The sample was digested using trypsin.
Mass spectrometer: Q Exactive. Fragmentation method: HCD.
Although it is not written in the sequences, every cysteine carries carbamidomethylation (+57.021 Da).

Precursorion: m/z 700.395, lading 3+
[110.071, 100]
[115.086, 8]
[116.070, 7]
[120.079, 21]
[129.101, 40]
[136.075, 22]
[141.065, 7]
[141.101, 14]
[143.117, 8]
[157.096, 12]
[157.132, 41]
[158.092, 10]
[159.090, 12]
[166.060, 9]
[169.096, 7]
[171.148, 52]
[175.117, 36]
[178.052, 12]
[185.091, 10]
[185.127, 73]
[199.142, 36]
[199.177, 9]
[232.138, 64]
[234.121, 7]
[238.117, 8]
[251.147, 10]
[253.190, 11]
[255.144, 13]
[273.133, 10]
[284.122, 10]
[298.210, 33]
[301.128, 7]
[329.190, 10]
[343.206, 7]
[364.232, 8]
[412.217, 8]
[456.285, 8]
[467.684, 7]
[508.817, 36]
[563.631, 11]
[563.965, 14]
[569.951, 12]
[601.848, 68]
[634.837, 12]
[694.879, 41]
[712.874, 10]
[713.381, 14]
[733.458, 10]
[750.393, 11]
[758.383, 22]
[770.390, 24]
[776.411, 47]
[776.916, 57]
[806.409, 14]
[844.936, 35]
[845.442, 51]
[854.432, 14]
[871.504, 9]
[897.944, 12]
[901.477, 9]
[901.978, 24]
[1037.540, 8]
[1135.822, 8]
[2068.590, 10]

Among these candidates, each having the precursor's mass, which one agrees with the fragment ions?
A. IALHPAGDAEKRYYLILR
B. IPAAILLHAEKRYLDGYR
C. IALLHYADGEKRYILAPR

Option C: IALLHYADGEKRYILAPR. The counts of b and y ions that match are 4 for A, 1 for B and 11 for C.

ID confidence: 0.99
Matched peaks:
ion	m/z
Imm-H	110.071
Imm-Y	136.075
AP-CO internal	141.101
a2	157.132
y1-NH3	158.092
AP internal	169.096
y1	175.117
b2	185.127
LH internal	251.147
y2-NH3	255.144
HY-CO internal	273.133
b3	298.210
HY internal	301.128
y3	343.206
LLH internal	364.232
y4	456.285
y8++	508.817
y10++	601.848
y12++	694.879
y13++	776.411
y13++ isotope	776.916
y14++	844.936
y14++ isotope	845.442
y7-NH3	871.504
y15++	901.477